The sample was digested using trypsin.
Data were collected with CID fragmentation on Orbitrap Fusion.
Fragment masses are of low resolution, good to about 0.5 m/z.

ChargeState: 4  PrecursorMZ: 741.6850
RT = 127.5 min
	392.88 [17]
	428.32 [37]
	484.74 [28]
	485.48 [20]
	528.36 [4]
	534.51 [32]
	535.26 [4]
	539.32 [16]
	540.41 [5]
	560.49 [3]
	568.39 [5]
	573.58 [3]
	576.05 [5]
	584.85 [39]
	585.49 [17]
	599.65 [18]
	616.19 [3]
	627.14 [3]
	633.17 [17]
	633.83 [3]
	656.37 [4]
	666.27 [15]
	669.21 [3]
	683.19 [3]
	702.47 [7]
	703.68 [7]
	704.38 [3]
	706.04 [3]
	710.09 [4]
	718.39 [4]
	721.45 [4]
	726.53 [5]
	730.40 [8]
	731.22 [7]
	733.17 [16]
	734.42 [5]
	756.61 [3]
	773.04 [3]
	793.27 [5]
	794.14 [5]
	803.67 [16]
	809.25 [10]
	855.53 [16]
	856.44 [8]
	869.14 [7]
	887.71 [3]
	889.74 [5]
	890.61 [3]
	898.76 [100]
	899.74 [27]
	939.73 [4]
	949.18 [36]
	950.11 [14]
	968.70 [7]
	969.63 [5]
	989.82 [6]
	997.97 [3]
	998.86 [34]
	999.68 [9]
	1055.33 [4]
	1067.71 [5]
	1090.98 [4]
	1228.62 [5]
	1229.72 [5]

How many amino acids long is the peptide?
20 residues.

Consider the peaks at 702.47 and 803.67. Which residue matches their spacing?
Between the peaks lies a gap of 101.20, matching threonine (T), for which the residue mass is 101.05.

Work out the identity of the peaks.
y2 +YK(tmt) 539.32
y3 +Y 702.47
y4 +T 803.67
y8 1228.62
y11^2+ +PLK(tmt) 898.76
y11^3+ 599.65
y12^2+ +T 949.18
y13^2+ +V 998.86
y13^3+ 666.27
y14^2+ +I 1055.33
b3 +(tmt)-ANL 528.36
b4 +Q 656.37
b5^2+ +Q 392.88
b6 +A 855.53
b6^2+ 428.32
b7 +I 968.70
b8 +V 1067.71
b8^2+ 534.51
b9^2+ +T 584.85
y12^3+ or b10^2+ 633.17
y2 isotope 540.41
b6 isotope 856.44
b7 isotope 969.63

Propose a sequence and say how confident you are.
(tmt)-ANLQQAIVTPLK(tmt)PVDNTYYK(tmt)
Est. probability: 99%

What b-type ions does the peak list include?
b3, b4, b5, b6, b7, b8 and b9.

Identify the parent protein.
Targeting protein for Xklp2 (TPX2, Q9ULW0), residues 64 to 83.

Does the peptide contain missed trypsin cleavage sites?
None.